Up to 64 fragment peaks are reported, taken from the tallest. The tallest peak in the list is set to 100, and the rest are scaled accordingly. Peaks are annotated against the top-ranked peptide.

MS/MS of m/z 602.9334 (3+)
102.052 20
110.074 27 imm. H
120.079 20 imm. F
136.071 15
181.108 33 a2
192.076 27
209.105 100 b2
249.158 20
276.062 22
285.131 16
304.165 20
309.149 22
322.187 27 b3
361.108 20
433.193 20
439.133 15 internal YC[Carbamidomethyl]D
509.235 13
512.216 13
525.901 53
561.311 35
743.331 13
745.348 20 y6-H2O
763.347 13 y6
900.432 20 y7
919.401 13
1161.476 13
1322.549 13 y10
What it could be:
  AHLYC[Carbamidomethyl]DFHSDEREK 0.90
Mods: carbamidomethylation on C5
Mass error: -0.4 ppm
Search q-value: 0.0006
Protein match: NAD kinase 2 (nadK2, O34934)
Location: 79-92
Organism: Bacillus subtilis
Observed mass: 1805.778 Da

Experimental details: The origin of the sample is Bacillus subtilis. Conditions of this sample: extract: phosphopeptide enrichment. Proteins were cut into peptides with trypsin. Source instrument: TripleTOF 5600.